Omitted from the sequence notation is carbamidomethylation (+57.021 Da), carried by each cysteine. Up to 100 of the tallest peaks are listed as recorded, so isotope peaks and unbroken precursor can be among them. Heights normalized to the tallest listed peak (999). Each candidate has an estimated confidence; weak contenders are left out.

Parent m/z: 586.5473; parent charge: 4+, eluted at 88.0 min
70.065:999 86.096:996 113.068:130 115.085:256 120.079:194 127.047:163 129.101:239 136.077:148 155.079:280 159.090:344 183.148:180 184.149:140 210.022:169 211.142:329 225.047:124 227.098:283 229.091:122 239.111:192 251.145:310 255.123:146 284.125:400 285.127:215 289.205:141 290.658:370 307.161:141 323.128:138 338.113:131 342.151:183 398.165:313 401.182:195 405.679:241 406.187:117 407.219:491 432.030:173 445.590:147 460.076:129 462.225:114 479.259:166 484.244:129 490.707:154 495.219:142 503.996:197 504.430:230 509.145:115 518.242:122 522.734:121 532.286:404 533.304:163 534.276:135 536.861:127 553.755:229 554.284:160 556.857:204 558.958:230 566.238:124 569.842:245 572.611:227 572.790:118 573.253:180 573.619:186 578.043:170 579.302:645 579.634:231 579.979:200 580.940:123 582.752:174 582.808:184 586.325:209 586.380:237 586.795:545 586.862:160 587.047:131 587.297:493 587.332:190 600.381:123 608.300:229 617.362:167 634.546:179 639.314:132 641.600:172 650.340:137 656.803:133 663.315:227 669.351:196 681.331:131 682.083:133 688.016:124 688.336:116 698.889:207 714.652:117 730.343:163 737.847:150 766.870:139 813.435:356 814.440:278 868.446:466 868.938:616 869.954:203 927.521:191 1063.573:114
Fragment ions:
- y7, 813.435
- y7^2, 407.219
- y9, 1063.573
- y9^2, 532.286
- y14^2, 868.446
- y14^3, 579.302
- b2, 155.079
- b3, 284.125
- b4, 398.165
- b5, 495.219
- b6, 608.300
- b7-NH3, 688.336
- immonium P, 70.065
- immonium L/I, 86.096
- immonium F, 120.079
- immonium Y, 136.077
- immonium W, 159.090
- y14^3 M+1, 579.634
- y7 M+1, 814.440
Sequences that fit:
1) GPENPIPQNWFHLPIAYHGR: 0.90
Molecular formula: C110H155N31O27
Theoretical neutral mass: 2342.1709 Da
Explained intensity: 32%
Protein: Fumarylacetoacetase (L484_013629, W9QM42)
Observed mass: 2342.160 Da

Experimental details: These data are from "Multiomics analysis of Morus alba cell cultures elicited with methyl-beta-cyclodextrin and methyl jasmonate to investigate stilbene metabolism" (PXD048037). The sample derives from Morus alba. The sample: material: suspension culture cells; extract: total protein, phenol extraction, tryptic digest. The peptides result from digestion with trypsin. Instrument = 6550 iFunnel Q-TOF LC/MS; fragmentation = CID.